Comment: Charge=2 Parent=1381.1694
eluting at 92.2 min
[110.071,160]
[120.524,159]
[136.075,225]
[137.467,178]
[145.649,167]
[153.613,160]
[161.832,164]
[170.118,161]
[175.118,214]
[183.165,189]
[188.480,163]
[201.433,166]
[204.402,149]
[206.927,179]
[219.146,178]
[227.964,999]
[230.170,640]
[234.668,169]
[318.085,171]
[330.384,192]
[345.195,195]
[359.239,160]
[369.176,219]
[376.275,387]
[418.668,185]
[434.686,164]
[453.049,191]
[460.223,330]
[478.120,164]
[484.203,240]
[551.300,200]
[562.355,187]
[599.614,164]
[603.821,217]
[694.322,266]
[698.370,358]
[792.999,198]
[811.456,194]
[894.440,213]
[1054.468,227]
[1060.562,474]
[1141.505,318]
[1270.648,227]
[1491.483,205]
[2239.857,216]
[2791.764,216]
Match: (+229.16)-DDFSTVC(+57.02)SWVQFPNSEAWK(+229.16) (near certain, 99%)
Monoisotopic mass: 2760.3259 Da
Mass error: -0.6 ppm
Share of listed intensity explained: 30%
Bond coverage: 9 of 18
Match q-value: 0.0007
From protein: LD32918p (udt, Q9VCI4)
Measured neutral mass: 2760.324 Da
Stretches of unproven order: F3-S4, T5-V6, W9-F12, P13-A17
Explained peaks:
[110.071,160] = ?
[120.524,159] = ?
[136.075,225] = ?
[137.467,178] = ?
[145.649,167] = ?
[153.613,160] = ?
[161.832,164] = ?
[170.118,161] = ?
[175.118,214] = ?
[183.165,189] = ?
[188.480,163] = ?
[201.433,166] = ?
[204.402,149] = ?
[206.927,179] = ?
[219.146,178] = ?
[227.964,999] = ?
[230.170,640] = whole tag
[234.668,169] = ?
[318.085,171] = ?
[330.384,192] = ?
[345.195,195] = b(1)
[359.239,160] = ?
[369.176,219] = ?
[376.275,387] = y(1)
[418.668,185] = ?
[434.686,164] = ?
[453.049,191] = ?
[460.223,330] = b(2)
[478.120,164] = ?
[484.203,240] = ?
[551.300,200] = ?
[562.355,187] = y(2)
[599.614,164] = ?
[603.821,217] = ?
[694.322,266] = b(4)
[698.370,358] = ?
[792.999,198] = ?
[811.456,194] = ?
[894.440,213] = b(6)
[1054.468,227] = b(7)
[1060.562,474] = y(7)
[1141.505,318] = b(8)
[1270.648,227] = ?
[1491.483,205] = ?
[2239.857,216] = ?
[2791.764,216] = ?

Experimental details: Organism of origin: Drosophila melanogaster. Sample details: material: embryos; time: 18-24 h after egg laying; extract: anti-HA immunoprecipitation; mixed conditions: BRWD3-HA IP and Oregon-R control IP, 3 replicates each. The proteins underwent trypsin digestion. Data were collected with HCD fragmentation on Orbitrap Fusion.